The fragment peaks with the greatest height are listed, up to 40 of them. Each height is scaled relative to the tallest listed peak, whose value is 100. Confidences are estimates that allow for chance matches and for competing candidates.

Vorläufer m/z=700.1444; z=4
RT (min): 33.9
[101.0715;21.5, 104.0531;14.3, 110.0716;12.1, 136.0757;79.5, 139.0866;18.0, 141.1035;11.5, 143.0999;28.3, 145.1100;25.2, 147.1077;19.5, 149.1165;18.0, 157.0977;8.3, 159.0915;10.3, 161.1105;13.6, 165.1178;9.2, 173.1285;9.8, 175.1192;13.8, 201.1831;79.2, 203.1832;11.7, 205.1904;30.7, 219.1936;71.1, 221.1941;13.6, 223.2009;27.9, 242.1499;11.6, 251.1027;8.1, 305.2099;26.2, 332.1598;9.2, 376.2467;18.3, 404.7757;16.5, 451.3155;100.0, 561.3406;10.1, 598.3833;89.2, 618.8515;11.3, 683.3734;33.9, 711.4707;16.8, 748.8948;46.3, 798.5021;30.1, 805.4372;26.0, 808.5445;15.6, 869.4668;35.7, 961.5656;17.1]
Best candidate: (+304.21)-AK(+304.21)PTDDEMLQVYSLFK(+304.21) - 99%
Explained intensity: 59%; Backbone bonds with an ion: 13 of 15; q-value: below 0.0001; Neutral mass: 2796.548 Da
Peak annotations: {"y1": 451.3155, "y2": 598.3833, "y3": 711.4707, "y4": 798.5021, "y5": 961.5656, "b1": 376.2467, "b2": 808.5445, "b2^2+": 404.7757, "b5^2+": 561.3406, "b6^2+": 618.8515, "b7^2+": 683.3734, "b8^2+": 748.8948, "b9^2+": 805.4372, "b10^2+": 869.4668, "internal-LQ": 242.1499, "internal-YS": 251.1027, "imm Q": 101.0715, "imm M": 104.0531, "imm Y": 136.0757, "intact tag": 305.2099}

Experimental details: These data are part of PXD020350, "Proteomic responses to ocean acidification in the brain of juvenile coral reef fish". The biological source of the sample is Acanthochromis polyacanthus. Recorded for this sample: material: whole brain; time: juvenile, 5 weeks old; extract: protein, tryptic peptides, SCX fractionated; mixed channels: control and elevated CO2 (short-term, long-term, inter-generational) for sensitive and tolerant parental phenotypes. Digested with trypsin. MS/MS acquired on Q Exactive HF.